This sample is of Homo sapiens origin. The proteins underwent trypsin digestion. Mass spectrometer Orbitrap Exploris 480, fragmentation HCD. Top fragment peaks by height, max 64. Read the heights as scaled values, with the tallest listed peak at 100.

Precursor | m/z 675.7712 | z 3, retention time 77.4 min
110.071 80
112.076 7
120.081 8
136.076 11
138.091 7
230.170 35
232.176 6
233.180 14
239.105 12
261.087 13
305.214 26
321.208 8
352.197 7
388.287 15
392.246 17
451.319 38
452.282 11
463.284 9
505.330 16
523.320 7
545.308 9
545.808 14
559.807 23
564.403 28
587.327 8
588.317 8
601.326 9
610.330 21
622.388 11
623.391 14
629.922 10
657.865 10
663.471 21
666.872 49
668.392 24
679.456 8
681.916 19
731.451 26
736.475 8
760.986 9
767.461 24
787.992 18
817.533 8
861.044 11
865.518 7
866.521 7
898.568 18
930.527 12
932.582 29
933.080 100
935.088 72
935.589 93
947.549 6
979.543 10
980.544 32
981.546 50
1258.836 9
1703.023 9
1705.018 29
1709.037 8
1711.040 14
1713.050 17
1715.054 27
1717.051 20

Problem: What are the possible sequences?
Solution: (+304.21)-SIYVYK(+304.21)VLK(+304.21) (very high)

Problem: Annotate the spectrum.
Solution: 136.076 -> imm Y; 305.214 -> whole tag; 392.246 -> b1; 451.319 -> y1; 505.330 -> b2; 564.403 -> y2; 629.922 -> y5++; 663.471 -> y3; 668.392 -> b3; 679.456 -> y6++; 681.916 -> b6++; 731.451 -> b7++; 760.986 -> y7++; 767.461 -> b4; 787.992 -> b8++; 817.533 -> y8++; 930.527 -> b5; 1258.836 -> y5